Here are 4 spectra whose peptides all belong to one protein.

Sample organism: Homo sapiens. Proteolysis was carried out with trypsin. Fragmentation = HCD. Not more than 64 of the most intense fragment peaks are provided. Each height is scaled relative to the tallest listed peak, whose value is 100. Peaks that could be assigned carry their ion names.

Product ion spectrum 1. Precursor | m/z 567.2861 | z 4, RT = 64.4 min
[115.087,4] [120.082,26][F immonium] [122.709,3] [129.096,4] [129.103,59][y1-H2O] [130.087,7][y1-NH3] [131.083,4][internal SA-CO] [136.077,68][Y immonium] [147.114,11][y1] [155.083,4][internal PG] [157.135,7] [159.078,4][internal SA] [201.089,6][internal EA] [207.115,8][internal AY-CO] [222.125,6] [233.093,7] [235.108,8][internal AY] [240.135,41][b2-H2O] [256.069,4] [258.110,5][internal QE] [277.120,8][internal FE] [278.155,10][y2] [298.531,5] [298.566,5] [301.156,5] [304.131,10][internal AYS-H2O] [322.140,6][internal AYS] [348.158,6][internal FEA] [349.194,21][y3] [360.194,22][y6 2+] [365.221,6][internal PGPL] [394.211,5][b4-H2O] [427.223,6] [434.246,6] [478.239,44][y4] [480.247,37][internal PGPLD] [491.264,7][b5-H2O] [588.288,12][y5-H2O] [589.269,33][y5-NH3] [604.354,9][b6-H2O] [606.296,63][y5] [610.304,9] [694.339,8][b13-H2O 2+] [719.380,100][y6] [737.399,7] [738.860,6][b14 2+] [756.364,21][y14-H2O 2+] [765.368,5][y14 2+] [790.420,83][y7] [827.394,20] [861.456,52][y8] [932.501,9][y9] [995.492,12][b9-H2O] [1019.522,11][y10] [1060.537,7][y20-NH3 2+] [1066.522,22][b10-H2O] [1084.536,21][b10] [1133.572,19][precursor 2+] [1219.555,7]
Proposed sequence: EKPGPLDFEAYSAAALQEAMK
Confidence in the match: 0.99
Alternatives: nothing close

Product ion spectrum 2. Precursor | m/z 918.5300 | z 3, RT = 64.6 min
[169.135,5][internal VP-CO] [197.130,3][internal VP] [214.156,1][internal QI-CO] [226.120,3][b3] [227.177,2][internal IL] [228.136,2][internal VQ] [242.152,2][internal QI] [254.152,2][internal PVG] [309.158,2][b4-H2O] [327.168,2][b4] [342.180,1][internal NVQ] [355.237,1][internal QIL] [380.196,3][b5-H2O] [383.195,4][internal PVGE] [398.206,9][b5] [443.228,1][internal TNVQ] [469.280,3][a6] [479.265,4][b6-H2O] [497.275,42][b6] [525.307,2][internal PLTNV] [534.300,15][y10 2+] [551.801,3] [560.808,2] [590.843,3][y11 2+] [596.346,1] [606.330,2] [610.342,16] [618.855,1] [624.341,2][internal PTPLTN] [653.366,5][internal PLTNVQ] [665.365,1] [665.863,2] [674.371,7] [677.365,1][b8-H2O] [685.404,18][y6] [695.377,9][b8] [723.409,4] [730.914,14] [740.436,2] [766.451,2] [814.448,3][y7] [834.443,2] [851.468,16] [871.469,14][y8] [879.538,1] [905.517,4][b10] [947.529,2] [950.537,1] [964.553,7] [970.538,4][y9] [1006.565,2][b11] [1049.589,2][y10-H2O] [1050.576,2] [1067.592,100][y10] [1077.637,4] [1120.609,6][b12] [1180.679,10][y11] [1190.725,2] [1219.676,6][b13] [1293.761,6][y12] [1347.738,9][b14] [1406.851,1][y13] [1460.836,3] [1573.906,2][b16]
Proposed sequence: PGATAVPTPLTNVQILLPVGEPVTNVR
Confidence in the match: 0.99
Alternatives: nothing close

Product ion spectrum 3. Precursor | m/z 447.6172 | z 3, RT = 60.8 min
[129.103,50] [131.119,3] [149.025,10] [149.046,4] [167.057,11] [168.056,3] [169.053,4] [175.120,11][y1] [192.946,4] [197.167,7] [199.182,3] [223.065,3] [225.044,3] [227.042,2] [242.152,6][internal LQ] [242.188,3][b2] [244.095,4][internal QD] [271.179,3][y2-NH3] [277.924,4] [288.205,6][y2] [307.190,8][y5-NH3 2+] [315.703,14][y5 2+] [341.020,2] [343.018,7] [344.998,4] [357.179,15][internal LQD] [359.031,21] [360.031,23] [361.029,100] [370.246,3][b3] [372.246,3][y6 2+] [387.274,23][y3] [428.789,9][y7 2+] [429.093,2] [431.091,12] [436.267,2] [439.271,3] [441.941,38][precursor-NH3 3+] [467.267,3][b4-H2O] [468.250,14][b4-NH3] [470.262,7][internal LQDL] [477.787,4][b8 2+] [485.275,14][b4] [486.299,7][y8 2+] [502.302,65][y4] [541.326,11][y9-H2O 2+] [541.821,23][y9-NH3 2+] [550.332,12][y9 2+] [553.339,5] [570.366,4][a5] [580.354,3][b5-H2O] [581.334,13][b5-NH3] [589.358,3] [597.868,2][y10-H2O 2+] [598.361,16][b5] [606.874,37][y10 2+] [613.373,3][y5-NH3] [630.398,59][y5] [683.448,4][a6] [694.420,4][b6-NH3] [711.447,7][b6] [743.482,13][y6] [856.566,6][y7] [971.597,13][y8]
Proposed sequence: KLQDLIKDVLR
Confidence in the match: 0.99
Alternatives: nothing close

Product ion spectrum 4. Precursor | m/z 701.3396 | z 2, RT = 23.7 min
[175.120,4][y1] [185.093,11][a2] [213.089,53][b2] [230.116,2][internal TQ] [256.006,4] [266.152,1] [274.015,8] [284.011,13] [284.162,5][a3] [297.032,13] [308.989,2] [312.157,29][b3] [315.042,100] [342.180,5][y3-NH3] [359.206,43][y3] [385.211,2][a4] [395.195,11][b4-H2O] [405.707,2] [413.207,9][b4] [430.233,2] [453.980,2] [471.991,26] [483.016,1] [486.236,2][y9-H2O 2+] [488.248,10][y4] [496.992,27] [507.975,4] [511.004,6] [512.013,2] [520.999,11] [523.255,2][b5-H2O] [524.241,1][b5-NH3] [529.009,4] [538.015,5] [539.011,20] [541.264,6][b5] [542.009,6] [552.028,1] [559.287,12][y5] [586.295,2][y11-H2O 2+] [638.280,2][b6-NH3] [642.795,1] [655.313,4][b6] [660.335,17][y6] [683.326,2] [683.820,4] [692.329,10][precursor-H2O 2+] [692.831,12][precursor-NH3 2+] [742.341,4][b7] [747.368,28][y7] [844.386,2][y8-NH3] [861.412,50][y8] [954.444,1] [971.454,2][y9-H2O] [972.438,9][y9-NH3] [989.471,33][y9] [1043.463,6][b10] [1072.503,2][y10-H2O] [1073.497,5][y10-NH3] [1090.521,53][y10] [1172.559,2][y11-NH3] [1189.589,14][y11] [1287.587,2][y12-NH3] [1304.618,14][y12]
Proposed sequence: PDVTQNSTAEPSR
Confidence in the match: 0.99
Alternatives: nothing close

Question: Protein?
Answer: F-BAR domain only protein 1 (FCHO1, O14526).

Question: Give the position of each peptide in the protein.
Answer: KLQDLIKDVLR (91-101), EKPGPLDFEAYSAAALQEAMK (261-281), PDVTQNSTAEPSR (329-341), PGATAVPTPLTNVQILLPVGEPVTNVR (776-802).

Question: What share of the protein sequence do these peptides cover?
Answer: Sequence coverage: 72/889 residues, 8%.